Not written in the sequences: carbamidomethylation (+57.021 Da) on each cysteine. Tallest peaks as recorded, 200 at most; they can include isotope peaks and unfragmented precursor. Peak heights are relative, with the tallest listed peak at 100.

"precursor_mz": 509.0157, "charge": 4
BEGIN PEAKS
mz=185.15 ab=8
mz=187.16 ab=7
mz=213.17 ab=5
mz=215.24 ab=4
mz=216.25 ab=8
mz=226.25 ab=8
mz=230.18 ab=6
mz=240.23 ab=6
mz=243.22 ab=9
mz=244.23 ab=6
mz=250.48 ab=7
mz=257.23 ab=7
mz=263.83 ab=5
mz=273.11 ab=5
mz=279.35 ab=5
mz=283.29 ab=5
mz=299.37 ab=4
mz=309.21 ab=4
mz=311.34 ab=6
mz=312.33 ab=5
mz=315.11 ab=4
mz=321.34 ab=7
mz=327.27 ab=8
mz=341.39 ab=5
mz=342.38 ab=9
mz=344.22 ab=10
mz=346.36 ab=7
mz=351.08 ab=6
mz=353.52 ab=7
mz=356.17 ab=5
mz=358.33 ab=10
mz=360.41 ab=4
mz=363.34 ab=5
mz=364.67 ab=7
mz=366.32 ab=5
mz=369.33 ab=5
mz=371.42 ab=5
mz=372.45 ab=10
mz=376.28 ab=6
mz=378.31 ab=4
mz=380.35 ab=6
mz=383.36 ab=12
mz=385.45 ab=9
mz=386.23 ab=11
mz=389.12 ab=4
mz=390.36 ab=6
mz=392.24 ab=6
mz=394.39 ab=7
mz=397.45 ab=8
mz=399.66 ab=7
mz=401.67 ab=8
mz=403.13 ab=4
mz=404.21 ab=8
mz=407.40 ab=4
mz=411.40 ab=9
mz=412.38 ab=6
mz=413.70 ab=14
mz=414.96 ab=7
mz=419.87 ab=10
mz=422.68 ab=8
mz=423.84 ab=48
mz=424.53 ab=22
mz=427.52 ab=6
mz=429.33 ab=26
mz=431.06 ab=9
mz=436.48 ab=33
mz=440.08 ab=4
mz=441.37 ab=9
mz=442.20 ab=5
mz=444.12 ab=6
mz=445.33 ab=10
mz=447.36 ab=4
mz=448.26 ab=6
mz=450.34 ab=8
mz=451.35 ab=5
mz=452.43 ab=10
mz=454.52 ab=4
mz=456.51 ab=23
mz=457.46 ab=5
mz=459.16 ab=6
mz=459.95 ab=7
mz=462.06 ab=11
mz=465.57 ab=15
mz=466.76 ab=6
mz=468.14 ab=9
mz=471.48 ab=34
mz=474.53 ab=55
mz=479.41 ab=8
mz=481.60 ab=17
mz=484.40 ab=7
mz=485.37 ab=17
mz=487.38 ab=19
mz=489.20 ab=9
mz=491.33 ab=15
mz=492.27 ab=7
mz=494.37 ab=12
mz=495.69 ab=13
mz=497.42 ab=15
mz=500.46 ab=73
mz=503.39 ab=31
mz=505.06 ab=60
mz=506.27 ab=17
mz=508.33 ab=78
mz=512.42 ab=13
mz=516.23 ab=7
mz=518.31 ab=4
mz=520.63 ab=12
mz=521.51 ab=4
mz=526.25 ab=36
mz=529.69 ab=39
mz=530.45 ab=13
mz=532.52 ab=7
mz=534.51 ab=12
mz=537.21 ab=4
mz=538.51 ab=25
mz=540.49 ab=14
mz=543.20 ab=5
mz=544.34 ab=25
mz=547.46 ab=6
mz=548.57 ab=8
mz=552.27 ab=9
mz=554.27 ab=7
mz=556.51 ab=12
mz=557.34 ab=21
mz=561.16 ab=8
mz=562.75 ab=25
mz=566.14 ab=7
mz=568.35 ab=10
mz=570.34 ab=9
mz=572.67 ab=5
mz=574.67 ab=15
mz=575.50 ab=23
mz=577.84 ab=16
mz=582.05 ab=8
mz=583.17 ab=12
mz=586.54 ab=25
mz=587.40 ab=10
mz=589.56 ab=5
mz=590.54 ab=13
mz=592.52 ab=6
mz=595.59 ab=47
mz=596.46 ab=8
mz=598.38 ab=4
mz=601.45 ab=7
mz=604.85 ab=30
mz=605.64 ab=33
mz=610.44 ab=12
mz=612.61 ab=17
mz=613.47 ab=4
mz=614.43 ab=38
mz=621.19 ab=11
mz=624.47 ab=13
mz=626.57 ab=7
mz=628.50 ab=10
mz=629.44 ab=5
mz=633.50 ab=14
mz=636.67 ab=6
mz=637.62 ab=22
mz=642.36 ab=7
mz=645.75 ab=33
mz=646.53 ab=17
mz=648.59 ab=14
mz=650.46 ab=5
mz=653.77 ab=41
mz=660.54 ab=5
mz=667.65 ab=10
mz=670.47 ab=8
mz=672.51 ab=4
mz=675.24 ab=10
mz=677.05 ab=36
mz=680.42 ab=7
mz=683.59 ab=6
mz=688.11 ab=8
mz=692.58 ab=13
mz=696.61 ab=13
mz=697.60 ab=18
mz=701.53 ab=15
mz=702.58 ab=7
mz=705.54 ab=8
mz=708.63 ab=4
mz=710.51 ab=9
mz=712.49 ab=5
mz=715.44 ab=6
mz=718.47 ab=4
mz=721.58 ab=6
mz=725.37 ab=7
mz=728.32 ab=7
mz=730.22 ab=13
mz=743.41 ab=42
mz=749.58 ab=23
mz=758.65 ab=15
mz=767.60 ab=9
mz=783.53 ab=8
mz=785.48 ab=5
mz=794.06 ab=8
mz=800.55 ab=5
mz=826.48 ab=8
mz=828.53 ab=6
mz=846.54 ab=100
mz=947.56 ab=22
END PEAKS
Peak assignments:
mz,ion
257.23,b2
346.36,y3
358.33,b3
372.45,b8++
423.84,y8++
429.33,b4
474.53,y4 or y9++
500.46,b5
538.51,y10++
557.34,b6
595.59,y11++
614.43,b7
645.75,y12++
692.58,y6
710.51,y13++
743.41,b8
749.58,y7
767.60,y15++
826.48,b9-H2O
846.54,y8
947.56,y9
Best hit: KQTAAGGETNQTPGAFKQAK (99%)
Modifications: none
Calculated monoisotopic mass: 2032.0338 Da
Bond coverage: 14 of 19
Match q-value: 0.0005
Source protein: Microtubule-associated protein (MAP2, A0A6J0SJ26)
Position in protein: 1627-1646
Observed mass: 2032.034 Da
Stretches of unproven order: K1-Q2, A15-K17, Q18-K20

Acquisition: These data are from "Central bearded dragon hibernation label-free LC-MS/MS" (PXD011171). Organism of origin: Pogona vitticeps. Cleavage enzyme: trypsin. MS/MS acquired on Orbitrap Fusion Lumos. Expect fragment mass errors of up to 0.5 m/z.